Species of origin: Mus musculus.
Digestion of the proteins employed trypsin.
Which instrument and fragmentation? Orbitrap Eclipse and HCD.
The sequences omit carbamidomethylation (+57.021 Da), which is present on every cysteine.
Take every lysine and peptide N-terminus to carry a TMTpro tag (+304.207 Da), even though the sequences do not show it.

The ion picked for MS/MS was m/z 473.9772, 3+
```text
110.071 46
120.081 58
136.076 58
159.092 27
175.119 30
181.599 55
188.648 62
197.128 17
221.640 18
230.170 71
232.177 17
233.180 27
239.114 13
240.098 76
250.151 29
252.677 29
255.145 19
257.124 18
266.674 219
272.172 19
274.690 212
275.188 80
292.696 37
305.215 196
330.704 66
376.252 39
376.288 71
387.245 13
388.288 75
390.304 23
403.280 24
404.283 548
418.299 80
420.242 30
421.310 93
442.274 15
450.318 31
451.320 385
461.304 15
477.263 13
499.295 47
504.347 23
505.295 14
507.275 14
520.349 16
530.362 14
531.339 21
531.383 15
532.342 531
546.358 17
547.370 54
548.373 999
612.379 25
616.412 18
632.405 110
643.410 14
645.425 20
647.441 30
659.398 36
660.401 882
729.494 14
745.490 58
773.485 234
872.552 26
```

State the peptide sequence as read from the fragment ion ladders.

Since the precursor at m/z 473.9772 has charge 3+, its neutral mass is 1418.910 Da.

y series, C-terminal end first, starting from the mass of water plus a proton (19.018):
y1 451.320: +432.302 = K(+304.21)
y2 548.373: +97.053 = P
y3 647.441: +99.068 = V
Interval from the last y ion to the full peptide (MH+): 772.48 = residues not identified by this step

The b-ion series, read from the N-terminus, with a start of 1.007 (one proton):
b1 404.283: +403.276 = V with the terminal +304.21
b2 532.342: +128.059 = Q
b3 660.401: +128.059 = Q
b4 773.485: +113.084 = L/I
b5 872.552: +99.067 = V
Difference between MH+ less water and the last b ion: 529.35 = perhaps K(+304.21) + P (order unknown)

The matched peptide reads VQQLVPK and has a calculated mass of 1418.911 Da. Caveat: nothing in these steps tells L from I.

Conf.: high
Ion assignments:
197.13  internal-VP
257.12  internal-QQ
274.69  y2++
305.22  intact tag
376.29  a1
404.28  b1
451.32  y1
504.35  a2
530.36  y2-H2O
532.34  b2
548.37  y2
632.41  a3
647.44  y3
660.40  b3
745.49  a4
773.49  b4
872.55  b5